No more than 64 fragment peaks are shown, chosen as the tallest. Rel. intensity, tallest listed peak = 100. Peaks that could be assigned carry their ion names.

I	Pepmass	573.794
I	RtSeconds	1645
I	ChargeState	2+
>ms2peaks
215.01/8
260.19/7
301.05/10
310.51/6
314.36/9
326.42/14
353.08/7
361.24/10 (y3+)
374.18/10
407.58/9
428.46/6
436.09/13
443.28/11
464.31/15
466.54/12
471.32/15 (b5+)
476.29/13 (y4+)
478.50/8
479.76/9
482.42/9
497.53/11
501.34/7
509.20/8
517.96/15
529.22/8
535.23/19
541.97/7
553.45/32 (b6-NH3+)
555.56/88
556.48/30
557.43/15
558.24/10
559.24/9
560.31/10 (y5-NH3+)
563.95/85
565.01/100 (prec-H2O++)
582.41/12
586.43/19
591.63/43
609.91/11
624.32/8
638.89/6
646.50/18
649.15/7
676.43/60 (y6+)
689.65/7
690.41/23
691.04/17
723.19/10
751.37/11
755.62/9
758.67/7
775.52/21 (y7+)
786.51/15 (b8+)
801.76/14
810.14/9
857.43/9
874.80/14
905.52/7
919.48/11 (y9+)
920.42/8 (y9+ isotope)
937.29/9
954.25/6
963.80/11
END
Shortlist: {"LNGSVVTDGER": "firm"}
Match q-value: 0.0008 | Organism: Homo sapiens | Precursor neutral mass: 1145.573 Da | Residues whose order the peaks leave open: L1-N2, G3-S4, V6-T7, G9-R11

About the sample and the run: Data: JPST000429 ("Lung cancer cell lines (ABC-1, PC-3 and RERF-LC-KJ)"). The analysed material came from Homo sapiens. Experimental condition: strain: ABC-1; material: cells; health: lung adenocarcinoma. For digestion, trypsin was used. Measured on LTQ Orbitrap (CID). MS2 resolution: low (0.5 m/z tolerance).